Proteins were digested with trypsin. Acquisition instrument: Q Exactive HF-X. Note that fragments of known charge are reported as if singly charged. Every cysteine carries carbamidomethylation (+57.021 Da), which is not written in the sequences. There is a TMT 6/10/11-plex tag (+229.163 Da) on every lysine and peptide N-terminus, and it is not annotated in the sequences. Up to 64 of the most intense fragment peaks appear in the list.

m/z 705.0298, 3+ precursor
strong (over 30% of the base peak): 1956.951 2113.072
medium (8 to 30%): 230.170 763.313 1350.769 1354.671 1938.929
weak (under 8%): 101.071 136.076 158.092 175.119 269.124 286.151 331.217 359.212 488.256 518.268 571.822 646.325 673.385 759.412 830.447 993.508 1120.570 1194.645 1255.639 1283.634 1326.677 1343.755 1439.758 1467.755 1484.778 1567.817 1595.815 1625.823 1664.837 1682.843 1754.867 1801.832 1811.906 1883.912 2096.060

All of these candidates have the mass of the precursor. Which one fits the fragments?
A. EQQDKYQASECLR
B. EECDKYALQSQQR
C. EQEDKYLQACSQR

(B)

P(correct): 99%
Peak annotations: 175.119 -> y1, 518.268 -> y4, 646.325 -> y5, 759.412 -> y6, 830.447 -> y7, 993.508 -> y8, 1350.769 -> y9, 1625.823 -> y11, 1754.867 -> y12, 359.212 -> b1, 488.256 -> b2, 763.313 -> b4, 1120.570 -> b5, 1283.634 -> b6, 1354.671 -> b7, 1467.755 -> b8, 1595.815 -> b9, 1682.843 -> b10, 158.092 -> y1-NH3, 286.151 -> y2-NH3, 1664.837 -> b10-H2O, 331.217 -> a1, 1255.639 -> a6, 1326.677 -> a7, 1439.758 -> a8, 1567.817 -> a9, 2113.072 -> prec, 101.071 -> immonium Q, 136.076 -> immonium Y, 230.170 -> tag ion